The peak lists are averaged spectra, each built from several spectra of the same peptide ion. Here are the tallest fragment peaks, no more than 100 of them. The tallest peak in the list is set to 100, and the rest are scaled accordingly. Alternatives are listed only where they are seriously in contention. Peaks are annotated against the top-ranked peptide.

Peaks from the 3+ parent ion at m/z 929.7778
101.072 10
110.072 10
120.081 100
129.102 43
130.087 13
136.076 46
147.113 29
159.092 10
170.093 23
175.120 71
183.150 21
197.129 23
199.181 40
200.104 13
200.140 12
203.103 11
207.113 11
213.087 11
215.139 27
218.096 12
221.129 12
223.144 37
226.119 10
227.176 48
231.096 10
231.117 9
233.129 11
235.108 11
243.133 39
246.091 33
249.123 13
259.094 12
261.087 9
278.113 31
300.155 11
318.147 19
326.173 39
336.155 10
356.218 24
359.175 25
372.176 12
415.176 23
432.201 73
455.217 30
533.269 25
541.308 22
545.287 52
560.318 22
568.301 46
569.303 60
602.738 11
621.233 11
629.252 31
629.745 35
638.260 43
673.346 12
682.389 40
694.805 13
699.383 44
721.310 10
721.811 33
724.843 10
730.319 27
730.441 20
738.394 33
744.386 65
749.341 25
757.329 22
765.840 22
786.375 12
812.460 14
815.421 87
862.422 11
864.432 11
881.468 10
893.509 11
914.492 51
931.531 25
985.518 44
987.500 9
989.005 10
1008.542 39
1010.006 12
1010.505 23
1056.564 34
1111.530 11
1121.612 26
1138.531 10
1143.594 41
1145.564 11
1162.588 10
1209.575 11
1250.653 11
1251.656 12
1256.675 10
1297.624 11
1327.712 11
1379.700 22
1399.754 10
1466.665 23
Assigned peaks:
y(1) 175.120
y(3) 432.201
y(4) 545.287
y(5) 673.346
y(6) 744.386
y(7) 815.421
y(8) 914.492
y(9) 985.518
y(10) 1056.564
y(11) 1143.594
y(12) 1256.675
y(13) 1327.712
y(3)-NH3 415.176
b(11)-H2O(2+) 629.745
b(13)-H2O(2+) 721.811
b(14)-H2O(2+) 757.329
a(1) 101.072
int(DAL) 300.155
immonium H 110.072
immonium F 120.081
Top candidate: QFHEAN[Deamidated]NM[Oxidation]TDALAALSAAVAAQLPC[Carbamidomethyl]R (0.45) / QFHEANN[Deamidated]M[Oxidation]TDALAALSAAVAAQLPC[Carbamidomethyl]R (0.40)

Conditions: The sample comes from Escherichia coli. Fragment ions were generated by HCD.